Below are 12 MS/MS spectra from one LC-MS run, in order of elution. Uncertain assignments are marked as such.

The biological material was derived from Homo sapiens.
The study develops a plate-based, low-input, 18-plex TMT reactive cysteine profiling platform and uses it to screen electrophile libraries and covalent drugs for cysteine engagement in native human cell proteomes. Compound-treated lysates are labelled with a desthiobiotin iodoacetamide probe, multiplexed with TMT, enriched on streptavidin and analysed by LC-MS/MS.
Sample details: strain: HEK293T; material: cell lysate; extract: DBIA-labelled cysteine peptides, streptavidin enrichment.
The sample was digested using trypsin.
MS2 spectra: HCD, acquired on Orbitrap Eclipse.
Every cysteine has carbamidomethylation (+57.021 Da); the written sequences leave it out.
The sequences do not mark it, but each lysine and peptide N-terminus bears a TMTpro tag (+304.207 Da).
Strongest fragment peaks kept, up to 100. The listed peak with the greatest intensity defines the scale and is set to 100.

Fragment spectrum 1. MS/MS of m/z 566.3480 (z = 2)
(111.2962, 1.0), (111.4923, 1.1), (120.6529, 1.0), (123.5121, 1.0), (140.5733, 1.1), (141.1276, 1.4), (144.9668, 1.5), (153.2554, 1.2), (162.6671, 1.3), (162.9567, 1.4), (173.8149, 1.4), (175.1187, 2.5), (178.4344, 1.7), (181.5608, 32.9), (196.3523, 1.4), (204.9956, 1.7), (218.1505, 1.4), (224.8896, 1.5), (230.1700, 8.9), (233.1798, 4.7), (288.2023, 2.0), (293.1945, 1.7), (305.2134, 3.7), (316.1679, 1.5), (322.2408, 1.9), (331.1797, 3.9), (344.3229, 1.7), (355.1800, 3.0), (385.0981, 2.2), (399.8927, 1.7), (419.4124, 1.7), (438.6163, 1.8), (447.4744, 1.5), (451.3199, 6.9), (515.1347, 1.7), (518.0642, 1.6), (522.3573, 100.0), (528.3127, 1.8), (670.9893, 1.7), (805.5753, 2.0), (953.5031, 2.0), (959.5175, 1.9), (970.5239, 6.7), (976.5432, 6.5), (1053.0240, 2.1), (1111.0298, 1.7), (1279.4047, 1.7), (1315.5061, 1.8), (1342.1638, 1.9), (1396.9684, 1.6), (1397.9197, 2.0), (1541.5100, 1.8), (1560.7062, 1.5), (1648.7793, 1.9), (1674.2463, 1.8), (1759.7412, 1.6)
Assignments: no ion series assigned
Candidates, best first: unknown

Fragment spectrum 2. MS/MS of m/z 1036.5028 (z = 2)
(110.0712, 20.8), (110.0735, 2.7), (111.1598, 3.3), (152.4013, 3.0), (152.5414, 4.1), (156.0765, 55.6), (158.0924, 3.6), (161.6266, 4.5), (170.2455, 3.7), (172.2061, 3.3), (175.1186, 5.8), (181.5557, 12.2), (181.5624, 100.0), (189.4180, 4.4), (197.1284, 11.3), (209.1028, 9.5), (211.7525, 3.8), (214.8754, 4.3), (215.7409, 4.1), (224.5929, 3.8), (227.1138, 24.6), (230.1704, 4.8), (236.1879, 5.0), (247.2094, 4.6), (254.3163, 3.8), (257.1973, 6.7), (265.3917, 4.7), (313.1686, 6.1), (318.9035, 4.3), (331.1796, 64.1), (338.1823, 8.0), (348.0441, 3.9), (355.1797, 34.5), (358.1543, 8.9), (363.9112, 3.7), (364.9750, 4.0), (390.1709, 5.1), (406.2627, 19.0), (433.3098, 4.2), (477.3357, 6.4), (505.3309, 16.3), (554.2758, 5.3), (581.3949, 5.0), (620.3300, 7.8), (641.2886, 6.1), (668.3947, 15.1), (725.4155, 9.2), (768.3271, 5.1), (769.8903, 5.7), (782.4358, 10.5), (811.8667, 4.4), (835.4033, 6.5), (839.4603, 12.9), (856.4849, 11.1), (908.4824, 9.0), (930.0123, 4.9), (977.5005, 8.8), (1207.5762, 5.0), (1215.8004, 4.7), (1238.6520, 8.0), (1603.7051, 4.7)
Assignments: no ion series assigned
Candidates, best first: no reliable match

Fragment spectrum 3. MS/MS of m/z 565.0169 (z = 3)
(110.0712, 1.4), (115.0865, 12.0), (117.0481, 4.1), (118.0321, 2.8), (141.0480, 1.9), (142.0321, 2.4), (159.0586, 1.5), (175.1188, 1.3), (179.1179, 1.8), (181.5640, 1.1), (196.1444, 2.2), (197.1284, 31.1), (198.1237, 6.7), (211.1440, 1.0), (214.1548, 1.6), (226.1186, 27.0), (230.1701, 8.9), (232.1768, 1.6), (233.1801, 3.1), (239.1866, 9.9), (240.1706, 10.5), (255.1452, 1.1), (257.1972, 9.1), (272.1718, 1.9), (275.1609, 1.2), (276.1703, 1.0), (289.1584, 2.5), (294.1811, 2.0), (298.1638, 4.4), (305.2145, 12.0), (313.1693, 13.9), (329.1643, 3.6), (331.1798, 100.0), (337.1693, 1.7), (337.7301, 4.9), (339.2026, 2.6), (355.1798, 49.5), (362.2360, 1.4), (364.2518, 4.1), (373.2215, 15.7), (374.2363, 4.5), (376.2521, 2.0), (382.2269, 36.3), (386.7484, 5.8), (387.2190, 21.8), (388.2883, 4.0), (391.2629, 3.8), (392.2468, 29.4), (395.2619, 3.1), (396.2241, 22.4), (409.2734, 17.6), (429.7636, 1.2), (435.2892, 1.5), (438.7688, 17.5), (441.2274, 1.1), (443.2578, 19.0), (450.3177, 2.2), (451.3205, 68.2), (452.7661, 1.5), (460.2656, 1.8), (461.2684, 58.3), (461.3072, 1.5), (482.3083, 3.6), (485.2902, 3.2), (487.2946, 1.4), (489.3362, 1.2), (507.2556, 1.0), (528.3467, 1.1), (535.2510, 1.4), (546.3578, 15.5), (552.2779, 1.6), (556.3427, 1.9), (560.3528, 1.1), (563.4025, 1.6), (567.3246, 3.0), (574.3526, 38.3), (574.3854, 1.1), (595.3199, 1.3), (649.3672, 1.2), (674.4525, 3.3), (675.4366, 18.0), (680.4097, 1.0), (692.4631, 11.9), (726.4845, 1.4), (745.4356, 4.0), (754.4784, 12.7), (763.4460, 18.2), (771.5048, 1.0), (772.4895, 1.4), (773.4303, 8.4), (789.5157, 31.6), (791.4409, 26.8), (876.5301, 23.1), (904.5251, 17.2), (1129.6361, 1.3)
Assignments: no ion series assigned
Candidates, best first: not identified

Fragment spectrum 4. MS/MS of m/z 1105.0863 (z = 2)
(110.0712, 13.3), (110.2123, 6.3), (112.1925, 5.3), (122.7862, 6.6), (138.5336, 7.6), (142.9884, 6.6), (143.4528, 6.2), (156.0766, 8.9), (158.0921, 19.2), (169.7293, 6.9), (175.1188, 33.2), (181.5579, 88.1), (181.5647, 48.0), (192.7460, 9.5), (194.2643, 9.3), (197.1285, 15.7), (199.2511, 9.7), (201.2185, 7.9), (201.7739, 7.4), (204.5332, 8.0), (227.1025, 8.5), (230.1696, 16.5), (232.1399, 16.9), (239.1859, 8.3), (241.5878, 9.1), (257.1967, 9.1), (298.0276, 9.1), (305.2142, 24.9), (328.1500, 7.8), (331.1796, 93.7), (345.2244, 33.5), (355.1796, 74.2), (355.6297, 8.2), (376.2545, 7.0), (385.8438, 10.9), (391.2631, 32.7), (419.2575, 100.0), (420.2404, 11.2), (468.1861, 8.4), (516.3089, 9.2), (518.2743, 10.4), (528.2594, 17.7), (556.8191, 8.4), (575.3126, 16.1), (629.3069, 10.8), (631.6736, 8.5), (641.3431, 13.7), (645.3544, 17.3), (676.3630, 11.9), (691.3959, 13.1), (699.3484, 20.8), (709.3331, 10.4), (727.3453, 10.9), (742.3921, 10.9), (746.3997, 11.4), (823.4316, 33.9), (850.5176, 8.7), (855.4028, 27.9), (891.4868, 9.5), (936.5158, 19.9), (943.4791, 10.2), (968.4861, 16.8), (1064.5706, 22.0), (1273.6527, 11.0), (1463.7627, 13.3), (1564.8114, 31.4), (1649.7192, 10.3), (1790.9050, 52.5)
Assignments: no ion series assigned
Candidates, best first: unassigned

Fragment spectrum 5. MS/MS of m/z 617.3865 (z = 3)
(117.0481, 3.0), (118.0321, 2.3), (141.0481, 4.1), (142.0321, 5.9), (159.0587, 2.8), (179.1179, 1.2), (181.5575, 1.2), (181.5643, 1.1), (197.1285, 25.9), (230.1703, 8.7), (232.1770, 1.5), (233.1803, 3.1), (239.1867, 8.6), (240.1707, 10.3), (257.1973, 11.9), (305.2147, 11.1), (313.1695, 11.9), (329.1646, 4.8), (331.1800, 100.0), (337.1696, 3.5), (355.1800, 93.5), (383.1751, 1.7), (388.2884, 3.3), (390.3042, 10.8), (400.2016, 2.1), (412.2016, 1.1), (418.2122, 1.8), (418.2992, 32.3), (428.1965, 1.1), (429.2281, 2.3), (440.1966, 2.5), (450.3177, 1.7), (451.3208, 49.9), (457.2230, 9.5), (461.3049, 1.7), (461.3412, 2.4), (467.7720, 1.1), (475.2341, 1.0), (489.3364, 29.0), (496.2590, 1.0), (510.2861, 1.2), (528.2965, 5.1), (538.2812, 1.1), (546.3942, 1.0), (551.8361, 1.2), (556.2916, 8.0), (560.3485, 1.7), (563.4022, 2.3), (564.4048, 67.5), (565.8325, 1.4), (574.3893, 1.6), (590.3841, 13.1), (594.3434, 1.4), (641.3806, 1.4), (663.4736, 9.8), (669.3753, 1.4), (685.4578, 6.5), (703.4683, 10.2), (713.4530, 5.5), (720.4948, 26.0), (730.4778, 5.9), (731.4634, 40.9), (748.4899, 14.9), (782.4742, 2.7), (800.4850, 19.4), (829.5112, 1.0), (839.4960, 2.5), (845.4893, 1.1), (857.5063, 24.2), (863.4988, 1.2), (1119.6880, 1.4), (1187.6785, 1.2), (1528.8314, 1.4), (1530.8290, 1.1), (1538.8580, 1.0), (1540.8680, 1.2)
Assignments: 451.3208 = y1 +K, 720.4948 = y3 +LR, 1119.6880 = y6 +NER, 560.3485 = y6^2, 418.2992 = b1 +I, 731.4634 = b4 +IAE, 565.8325 = b7^2 +NER, 590.3841 = y2-17, 703.4683 = y3-17, 551.8361 = y6-17^2, 713.4530 = b4-18, 390.3042 = a1, 305.2147 = intact tag
Candidates, best first: {"IIAENERLRK": "very low"}

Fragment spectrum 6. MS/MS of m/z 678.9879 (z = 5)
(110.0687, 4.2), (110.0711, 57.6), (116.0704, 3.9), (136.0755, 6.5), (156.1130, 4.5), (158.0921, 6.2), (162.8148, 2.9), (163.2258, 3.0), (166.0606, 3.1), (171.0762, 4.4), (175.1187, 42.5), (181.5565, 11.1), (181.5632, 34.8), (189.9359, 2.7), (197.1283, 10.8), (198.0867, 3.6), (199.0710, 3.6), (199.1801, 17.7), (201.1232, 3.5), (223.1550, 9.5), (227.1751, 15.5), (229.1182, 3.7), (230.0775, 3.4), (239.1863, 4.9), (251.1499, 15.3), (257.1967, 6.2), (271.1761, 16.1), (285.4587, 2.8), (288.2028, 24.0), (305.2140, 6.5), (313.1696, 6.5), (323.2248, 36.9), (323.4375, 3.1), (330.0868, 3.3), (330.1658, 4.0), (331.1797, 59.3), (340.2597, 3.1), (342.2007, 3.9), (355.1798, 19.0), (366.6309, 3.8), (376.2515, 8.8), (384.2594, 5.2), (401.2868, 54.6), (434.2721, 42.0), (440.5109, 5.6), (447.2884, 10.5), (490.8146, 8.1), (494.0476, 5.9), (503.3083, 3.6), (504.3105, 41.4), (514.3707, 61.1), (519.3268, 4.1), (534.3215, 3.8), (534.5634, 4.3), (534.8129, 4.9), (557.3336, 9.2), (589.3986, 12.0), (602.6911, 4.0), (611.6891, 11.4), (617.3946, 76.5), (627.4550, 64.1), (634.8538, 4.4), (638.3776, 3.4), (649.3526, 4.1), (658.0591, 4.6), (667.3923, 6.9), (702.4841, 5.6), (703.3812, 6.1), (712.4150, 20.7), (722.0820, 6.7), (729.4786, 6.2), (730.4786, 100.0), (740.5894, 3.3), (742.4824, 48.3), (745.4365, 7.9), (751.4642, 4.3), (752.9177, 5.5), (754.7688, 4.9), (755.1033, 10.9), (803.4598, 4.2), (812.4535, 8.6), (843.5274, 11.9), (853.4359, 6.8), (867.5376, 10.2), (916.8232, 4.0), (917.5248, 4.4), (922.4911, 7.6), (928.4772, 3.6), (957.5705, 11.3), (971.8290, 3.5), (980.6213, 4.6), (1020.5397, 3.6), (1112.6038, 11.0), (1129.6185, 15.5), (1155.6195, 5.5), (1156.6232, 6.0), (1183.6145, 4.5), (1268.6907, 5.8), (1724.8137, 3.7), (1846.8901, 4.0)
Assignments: no ion series assigned
Candidates, best first: unidentified

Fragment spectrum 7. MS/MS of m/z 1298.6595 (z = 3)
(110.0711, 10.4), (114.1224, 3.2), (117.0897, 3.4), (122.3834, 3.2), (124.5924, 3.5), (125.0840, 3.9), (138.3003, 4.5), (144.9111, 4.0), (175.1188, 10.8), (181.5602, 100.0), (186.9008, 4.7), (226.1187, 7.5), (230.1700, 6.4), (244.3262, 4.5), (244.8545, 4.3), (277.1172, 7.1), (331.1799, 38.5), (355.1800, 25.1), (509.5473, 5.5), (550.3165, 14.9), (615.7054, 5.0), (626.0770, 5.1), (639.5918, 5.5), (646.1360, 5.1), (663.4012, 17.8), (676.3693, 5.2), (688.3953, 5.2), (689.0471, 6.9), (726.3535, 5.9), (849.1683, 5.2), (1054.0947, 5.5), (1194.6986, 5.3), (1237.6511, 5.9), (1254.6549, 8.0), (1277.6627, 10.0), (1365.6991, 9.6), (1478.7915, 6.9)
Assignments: no ion series assigned
Candidates, best first: no confident match

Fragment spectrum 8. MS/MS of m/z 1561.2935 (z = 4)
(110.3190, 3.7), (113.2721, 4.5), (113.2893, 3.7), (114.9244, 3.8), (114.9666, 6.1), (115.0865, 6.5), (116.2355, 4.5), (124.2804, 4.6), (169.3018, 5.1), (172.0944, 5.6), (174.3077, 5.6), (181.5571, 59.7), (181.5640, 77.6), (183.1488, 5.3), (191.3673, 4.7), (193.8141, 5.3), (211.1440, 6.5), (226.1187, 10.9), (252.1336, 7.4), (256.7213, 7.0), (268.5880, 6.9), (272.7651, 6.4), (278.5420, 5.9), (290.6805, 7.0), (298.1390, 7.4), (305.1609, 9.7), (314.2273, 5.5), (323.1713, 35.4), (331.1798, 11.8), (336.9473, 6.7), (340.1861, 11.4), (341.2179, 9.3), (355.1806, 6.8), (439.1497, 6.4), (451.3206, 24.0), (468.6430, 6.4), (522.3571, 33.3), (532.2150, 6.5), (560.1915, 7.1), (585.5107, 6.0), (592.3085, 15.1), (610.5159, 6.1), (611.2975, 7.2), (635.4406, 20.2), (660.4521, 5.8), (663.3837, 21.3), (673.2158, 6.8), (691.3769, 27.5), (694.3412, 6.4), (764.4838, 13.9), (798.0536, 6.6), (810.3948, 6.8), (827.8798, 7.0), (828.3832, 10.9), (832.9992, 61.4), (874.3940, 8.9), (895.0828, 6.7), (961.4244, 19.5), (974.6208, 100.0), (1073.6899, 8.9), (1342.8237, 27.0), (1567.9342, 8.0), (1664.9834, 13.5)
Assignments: no ion series assigned
Candidates, best first: unassigned

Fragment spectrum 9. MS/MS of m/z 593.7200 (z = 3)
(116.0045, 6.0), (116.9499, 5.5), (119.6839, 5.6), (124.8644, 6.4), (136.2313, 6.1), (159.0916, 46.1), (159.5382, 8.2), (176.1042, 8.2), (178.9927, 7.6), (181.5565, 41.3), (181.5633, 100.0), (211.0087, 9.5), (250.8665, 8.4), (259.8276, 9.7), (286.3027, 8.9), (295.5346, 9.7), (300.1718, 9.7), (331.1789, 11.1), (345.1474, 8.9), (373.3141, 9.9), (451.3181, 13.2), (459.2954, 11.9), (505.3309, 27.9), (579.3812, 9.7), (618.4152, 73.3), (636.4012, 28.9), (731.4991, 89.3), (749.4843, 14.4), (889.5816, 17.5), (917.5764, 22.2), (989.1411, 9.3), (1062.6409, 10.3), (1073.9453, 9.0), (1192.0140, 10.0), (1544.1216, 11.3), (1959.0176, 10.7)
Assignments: 451.3181 = y1 +K, 579.3812 = y2 +Q, 636.4012 = y3 +G, 749.4843 = y4 +I, 505.3309 = b2 +SL, 618.4152 = b3 +L, 731.4991 = b4 +I, 917.5764 = b5 +W, 889.5816 = a5, 300.1718 = IW internal, 159.0916 = W immonium
Candidates, best first: {"SLLIWIIGQK": "high"}
Elemental formula: C73[13C]14H145N15[15N]4O19 | Mass error: +3.7 ppm | Order not fixed by the main ion series: S1-L2

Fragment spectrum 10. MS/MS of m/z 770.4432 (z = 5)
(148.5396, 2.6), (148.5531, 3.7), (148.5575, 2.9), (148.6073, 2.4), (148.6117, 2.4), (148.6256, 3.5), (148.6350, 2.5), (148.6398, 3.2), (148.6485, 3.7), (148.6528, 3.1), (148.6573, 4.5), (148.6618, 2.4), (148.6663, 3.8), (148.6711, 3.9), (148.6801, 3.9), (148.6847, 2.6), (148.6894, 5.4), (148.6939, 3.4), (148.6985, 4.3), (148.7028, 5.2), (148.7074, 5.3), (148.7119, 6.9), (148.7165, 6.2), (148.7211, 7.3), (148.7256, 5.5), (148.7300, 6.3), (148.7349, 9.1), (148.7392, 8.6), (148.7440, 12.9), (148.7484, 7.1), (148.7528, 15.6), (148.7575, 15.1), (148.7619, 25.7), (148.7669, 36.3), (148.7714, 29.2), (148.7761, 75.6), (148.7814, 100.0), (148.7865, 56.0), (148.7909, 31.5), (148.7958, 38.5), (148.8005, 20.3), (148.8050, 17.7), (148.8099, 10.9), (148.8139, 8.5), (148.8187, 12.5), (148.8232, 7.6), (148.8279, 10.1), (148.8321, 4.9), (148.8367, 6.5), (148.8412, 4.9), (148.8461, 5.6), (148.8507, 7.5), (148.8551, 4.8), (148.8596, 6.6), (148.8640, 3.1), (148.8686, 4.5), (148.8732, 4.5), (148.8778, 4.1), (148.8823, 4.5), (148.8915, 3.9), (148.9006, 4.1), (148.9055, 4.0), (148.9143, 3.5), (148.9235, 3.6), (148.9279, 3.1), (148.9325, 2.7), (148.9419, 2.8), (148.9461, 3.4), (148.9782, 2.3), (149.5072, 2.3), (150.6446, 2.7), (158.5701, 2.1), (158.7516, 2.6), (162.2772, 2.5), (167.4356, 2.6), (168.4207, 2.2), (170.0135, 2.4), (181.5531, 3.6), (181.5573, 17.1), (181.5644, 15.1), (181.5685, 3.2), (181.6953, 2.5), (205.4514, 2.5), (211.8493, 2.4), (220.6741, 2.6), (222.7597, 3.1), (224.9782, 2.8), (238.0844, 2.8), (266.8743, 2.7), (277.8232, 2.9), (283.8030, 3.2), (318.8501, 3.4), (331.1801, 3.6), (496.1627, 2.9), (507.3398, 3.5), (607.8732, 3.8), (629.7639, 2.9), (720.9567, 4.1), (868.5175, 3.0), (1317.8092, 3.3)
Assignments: no ion series assigned
Candidates, best first: no reliable match

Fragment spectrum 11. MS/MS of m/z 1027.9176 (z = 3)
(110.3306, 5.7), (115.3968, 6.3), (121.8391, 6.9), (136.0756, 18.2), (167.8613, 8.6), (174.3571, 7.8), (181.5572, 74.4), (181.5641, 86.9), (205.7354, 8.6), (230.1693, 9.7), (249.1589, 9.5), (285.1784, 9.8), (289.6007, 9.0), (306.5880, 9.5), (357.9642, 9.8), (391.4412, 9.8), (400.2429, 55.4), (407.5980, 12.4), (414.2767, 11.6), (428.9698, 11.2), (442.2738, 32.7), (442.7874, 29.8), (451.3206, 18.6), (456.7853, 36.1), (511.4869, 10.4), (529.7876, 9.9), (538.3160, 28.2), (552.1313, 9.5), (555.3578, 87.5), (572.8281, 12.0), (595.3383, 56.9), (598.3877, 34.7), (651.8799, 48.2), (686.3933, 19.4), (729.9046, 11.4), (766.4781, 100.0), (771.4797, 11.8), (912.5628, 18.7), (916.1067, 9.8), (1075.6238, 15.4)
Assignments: 451.3206 = y1 +K, 598.3877 = y2 +F, 766.4781 = y4 +PA, 442.2738 = b1 +H, 555.3578 = b2 +L, 400.2429 = b4^2 +PF, 912.5628 = b5 +I, 456.7853 = b5^2, 1075.6238 = b6 +Y, 538.3160 = b6^2, 595.3383 = b7^2 +N, 651.8799 = b8^2 +L, 686.3933 = b9-18^2, 729.9046 = b10-18^2, 414.2767 = a1, 136.0756 = Y immonium
Candidates, best first: {"HLPFIYNLSSISIYSYLPAFK": "high"}
Elemental formula: C138[13C]14H227N27[15N]4O36 | Mass error: +2.4 ppm | Order not fixed by the main ion series: P3-F4, S9-L17, P18-A19

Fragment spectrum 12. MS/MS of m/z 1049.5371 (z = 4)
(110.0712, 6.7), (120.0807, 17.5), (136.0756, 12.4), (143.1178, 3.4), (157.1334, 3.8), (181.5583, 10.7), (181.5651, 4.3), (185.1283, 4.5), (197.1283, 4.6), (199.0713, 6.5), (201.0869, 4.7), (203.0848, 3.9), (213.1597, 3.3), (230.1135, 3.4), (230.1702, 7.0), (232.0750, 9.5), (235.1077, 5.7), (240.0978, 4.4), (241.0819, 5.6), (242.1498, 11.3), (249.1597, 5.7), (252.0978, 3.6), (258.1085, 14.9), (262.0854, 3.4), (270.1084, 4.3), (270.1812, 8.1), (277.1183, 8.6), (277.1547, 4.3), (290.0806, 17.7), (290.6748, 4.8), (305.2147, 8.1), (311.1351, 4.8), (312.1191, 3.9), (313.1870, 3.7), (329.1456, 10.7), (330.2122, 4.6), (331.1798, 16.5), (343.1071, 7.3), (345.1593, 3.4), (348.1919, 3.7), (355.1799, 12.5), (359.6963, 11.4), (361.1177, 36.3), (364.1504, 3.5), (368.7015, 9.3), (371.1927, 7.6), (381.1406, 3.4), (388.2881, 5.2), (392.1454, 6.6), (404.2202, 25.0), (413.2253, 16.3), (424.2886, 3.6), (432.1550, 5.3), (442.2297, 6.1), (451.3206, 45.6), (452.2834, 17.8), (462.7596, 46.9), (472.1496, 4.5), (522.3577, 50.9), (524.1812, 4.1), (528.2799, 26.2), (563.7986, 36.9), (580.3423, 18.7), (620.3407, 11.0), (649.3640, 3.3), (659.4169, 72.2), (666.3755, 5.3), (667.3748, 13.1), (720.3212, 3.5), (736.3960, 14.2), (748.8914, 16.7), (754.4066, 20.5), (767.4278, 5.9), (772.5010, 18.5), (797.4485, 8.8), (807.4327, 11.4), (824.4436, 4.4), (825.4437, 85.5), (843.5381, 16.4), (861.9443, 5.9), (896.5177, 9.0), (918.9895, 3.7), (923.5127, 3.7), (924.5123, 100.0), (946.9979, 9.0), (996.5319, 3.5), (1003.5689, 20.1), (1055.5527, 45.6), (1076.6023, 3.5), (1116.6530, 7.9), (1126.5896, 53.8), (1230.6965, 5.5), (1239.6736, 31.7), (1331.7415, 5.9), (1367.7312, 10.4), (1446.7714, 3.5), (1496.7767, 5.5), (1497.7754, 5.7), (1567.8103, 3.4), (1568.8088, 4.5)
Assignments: 451.3206 = y1 +K, 522.3577 = y2 +A, 659.4169 = y3 +H, 330.2122 = y3^2, 772.5010 = y4 +I, 843.5381 = y5 +A, 1003.5689 = y6 +C, 1116.6530 = y7 +L, 1230.6965 = y8 +N, 1331.7415 = y9 +T, 666.3755 = y9^2, 1446.7714 = y10 +D, 861.9443 = y12^2 +FE, 946.9979 = y14^2 +GL, 996.5319 = y15^2 +V, 452.2834 = b1 +F, 580.3423 = b2 +Q, 667.3748 = b3 +S, 754.4066 = b4 +S, 825.4437 = b5 +A, 924.5123 = b6 +V, 1055.5527 = b7 +M, 1126.5896 = b8 +A, 1239.6736 = b9 +L, 1367.7312 = b10 +Q, 1496.7767 = b11 +E, 1567.8103 = b12 +A, 649.3640 = b3-18, 736.3960 = b4-18, 807.4327 = b5-18, 424.2886 = a1, 797.4485 = a5, 896.5177 = a6, 157.1334 = AL-28 internal, 185.1283 = AL internal, 201.0869 = EA internal, 203.0848 = MA internal, 213.1597 = LV internal, 230.1135 = QE-28 internal, 232.0750 = AC internal, 235.1077 = AY internal, 240.0978 = QE-18 internal, 242.1498 = LQ internal, 249.1597 = YL-28 internal, 258.1085 = QE internal, 262.0854 = CE-28 internal, 270.1812 = LVG internal, 277.1183 = FE internal, 277.1547 = YL internal, 290.0806 = CE internal, 311.1351 = QEA-18 internal, 313.1870 = ALQ internal, 329.1456 = QEA internal, 343.1071 = EAC-18 internal, 345.1593 = LCA internal, 348.1919 = AYL internal, 361.1177 = EAC internal, 364.1504 = EAY internal, 371.1927 = LQE internal, 392.1454 = FED internal, 432.1550 = ACEA internal, 442.2297 = ALQE internal, 524.1812 = CEAY internal, 110.0712 = H immonium, 120.0807 = F immonium, 136.0756 = Y immonium, 305.2147 = intact tag, 1497.7754 = b11 M+1, 1568.8088 = b12 M+1
Candidates, best first: {"FQSSAVMALQEACEAYLVGLFEDTNLCAIHAK": "high"}
Elemental formula: C173[13C]14H294N42[15N]4O56S3 | Mass error: +2.6 ppm | Order not fixed by the main ion series: C13-L17, G19-L20, F21-E22